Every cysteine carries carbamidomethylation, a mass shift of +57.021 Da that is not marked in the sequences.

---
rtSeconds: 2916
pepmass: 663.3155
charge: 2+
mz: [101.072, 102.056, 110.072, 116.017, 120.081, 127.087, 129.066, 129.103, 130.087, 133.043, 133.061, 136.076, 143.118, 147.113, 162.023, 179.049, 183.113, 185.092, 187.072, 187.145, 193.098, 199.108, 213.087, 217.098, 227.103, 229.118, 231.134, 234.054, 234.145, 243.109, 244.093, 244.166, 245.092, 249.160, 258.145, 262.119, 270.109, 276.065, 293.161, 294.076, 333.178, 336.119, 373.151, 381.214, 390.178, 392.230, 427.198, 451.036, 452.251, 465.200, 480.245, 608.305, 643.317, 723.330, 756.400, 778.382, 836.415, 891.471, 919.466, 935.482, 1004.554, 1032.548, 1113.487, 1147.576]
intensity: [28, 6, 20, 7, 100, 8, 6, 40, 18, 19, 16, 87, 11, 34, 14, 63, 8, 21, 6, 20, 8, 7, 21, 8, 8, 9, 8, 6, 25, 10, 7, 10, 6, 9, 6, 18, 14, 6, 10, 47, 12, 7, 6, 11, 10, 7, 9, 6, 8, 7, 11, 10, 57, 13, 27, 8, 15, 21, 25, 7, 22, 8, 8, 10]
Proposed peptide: RGAGSVDLYLDC (prob. 0.80)
Neutral mass: 1324.616 Da
What each peak is: 136.076: immonium Y | 179.049: y1+ | 643.317: b7+ | 294.076: y2+ | 756.400: b8+ | 919.466: b9+ | 1004.554: a10+ | 891.471: a9+ | 133.043: immonium C(cam) | 1147.576: b11+ | 1032.548: b10+ | 276.065: y2-H2O+

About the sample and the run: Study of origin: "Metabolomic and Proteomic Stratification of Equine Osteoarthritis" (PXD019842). Species of origin: Equus caballus. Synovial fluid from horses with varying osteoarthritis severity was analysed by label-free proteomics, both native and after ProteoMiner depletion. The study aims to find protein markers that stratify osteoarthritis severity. The sample: material: synovial fluid; extract: ProteoMiner depleted. The digestion used trypsin. Run on Q Exactive.